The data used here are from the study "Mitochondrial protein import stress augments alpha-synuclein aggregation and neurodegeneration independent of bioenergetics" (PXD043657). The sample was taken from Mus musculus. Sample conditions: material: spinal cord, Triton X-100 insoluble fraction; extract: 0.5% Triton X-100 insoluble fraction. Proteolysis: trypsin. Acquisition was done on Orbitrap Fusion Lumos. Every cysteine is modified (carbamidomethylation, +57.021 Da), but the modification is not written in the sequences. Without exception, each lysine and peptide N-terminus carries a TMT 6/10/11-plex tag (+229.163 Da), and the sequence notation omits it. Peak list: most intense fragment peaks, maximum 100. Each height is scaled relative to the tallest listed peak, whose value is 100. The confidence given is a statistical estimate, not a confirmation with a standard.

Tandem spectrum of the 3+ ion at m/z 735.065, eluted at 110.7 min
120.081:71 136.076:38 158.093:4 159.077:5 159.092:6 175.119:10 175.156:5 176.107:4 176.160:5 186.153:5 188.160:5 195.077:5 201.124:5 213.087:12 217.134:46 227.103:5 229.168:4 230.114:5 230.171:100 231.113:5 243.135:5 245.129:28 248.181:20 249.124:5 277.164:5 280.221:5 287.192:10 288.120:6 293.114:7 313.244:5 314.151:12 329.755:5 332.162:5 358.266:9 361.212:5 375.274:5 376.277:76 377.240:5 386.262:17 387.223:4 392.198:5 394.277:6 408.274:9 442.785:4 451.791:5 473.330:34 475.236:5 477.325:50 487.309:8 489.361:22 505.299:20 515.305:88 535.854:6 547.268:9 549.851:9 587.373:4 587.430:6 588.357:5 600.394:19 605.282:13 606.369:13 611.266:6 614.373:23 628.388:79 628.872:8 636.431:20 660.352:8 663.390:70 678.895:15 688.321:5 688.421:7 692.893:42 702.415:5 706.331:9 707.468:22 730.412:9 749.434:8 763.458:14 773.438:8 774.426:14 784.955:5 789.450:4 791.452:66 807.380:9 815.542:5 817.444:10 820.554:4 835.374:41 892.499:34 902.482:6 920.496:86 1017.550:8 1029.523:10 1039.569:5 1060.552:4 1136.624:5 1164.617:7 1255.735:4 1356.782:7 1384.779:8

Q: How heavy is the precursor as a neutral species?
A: Multiplying (m/z − 1.00728) by 3 gives a neutral mass of 2202.173 Da.

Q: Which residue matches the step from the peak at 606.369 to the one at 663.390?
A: Observed 57.021, residue mass 57.021, matched to glycine (G).

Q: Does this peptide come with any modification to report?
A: No, nothing to report.

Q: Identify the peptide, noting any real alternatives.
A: GVEIYEPFFTQGETK
ID confidence: 99%

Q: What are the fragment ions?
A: 376.28 is y_1 | 477.33 is y_2 | 606.37 is y_3 | 663.39 is y_4 | 892.50 is y_6 | 1039.57 is y_7 | 287.19 is b_1 | 386.26 is b_2 | 515.31 is b_3 | 628.39 is b_4 | 791.45 is b_5 | 920.50 is b_6 | 1017.55 is b_7 | 1164.62 is b_8 | 588.36 is y_3-H2O | 774.43 is y_5-NH3 | 387.22 is y_5-H2O²⁺ | 773.44 is b_5-H2O | 902.48 is b_6-H2O | 358.27 is a_2 | 487.31 is a_3 | 600.39 is a_4 | 763.46 is a_5 | 1136.62 is a_8 | 217.13 is internal PF-CO | 227.10 is internal EP | 230.11 is internal TQ | 231.11 is internal FT-H2O | 243.14 is internal EI | 245.13 is internal PF | 249.12 is internal FT | 288.12 is internal GET | 293.11 is internal YE | 392.20 is internal PFF | 120.08 is immonium F | 136.08 is immonium Y | 230.17 is whole tag

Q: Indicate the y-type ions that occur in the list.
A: y1, y2, y3, y4, y6 and y7.

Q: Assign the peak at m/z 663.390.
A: m/z 663.390, ion y_4, the last 4 residues (GETK), charge 1+.

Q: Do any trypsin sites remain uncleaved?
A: No, none.